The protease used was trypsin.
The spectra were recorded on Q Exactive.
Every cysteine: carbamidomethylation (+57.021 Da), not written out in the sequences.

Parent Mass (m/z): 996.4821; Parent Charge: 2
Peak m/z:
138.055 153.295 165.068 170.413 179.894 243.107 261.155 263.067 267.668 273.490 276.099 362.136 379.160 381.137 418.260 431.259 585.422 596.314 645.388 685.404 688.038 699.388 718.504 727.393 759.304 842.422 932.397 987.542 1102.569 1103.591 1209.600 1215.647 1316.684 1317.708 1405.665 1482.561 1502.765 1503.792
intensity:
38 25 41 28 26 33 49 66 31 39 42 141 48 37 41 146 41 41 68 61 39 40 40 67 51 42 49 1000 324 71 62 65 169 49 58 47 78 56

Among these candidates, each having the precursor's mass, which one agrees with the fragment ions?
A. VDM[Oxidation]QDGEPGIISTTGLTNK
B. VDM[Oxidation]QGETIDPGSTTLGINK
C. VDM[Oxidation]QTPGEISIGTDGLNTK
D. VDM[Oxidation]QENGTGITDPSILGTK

It's B: VDM[Oxidation]QGETIDPGSTTLGINK. In terms of matched b and y ions, the counts are 3 for A, 8 for B, 2 for C and 3 for D.

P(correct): 99%
Fragment matches:
261.155	y2
263.067	internal DM[Oxidation]
276.099	internal M[Oxidation]Q
362.136	b3
431.259	y4
645.388	y6
987.542	y10
1102.569	y11
1215.647	y12
1502.765	y15